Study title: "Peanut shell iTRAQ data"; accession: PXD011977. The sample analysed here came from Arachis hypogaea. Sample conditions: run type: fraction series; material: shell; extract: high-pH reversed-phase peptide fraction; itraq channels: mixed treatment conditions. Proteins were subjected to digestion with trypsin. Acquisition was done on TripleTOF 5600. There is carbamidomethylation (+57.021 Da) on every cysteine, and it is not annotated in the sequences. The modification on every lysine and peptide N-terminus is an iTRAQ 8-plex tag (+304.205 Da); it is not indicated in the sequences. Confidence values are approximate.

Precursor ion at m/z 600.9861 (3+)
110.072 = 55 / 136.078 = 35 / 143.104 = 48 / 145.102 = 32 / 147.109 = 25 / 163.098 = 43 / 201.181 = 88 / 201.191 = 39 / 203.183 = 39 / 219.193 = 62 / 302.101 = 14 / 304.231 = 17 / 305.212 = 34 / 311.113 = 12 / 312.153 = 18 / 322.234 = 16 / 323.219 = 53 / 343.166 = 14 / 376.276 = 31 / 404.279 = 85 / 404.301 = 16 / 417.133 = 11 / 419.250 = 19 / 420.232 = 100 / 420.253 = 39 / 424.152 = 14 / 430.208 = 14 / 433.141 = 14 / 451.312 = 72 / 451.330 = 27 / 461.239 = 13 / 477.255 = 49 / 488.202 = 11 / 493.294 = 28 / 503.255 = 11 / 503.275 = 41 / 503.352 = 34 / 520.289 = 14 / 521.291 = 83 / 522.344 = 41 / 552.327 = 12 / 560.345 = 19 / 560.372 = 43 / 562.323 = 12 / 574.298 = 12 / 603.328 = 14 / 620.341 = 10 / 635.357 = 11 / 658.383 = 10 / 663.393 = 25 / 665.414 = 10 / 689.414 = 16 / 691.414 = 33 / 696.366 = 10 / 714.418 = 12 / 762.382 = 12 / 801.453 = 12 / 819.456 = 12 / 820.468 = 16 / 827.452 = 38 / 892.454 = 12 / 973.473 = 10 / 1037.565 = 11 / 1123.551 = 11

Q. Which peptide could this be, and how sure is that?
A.
1) VVGMEDTNEAK | 99%

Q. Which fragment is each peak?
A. {"305.212": "tag ion", "404.279": "b1", "451.312": "y1", "503.352": "b2", "560.372": "b3", "691.414": "b4", "820.468": "b5"}

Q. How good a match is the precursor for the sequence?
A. Compared with the calculated m/z (600.9922), the error amounts to -10.2 ppm.

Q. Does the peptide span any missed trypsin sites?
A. None were missed.